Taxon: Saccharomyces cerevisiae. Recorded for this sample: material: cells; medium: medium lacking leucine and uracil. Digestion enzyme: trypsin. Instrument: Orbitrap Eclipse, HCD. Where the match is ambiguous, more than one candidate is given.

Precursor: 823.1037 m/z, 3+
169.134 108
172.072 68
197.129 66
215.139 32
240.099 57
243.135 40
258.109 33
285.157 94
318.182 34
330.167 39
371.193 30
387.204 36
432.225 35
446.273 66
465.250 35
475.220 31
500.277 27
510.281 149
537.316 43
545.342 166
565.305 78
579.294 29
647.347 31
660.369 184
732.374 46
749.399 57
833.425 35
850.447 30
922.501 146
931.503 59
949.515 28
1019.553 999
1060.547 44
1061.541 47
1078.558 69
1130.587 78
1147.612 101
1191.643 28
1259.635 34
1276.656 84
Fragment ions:
- internal PV-28, 169.134
- b2, 172.072
- internal PV, 197.129
- internal EI-28, 215.139
- internal EQ-18, 240.099
- internal EI, 243.135
- internal EQ, 258.109
- b3, 285.157
- internal FK(+42.01), 318.182
- internal TVE, 330.167
- internal IEQ, 371.193
- b4, 432.225
- y3, 446.273
- internal FFK(+42.01), 465.250
- internal PVYD, 475.220
- y8^2, 510.281
- y4, 545.342
- y9-18^2, 565.305
- b5, 579.294
- y5, 660.369
- b6-17, 732.374
- b6, 749.399
- b7-17, 833.425
- b7, 850.447
- y7, 922.501
- b8-18, 931.503
- b8, 949.515
- y8, 1019.553
- b9-18, 1060.547
- b9-17, 1061.541
- b9, 1078.558
- y9-17, 1130.587
- y9, 1147.612
- b10, 1191.643
- y10-17, 1259.635
- y10, 1276.656
Call: GNLFFK(+42.01)TVEIEQPVYDVK(+42.01)TR
Certainty: probable
Next best: none found
Chemical formula: C114H175N27O34
Matched intensity: 96%
Bond coverage: 15 of 19
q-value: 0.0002
Protein: V-type proton ATPase subunit a, vacuolar isoform (VPH1, P32563)
Location: 209-228
Species: Saccharomyces cerevisiae
Measured neutral mass: 2466.289 Da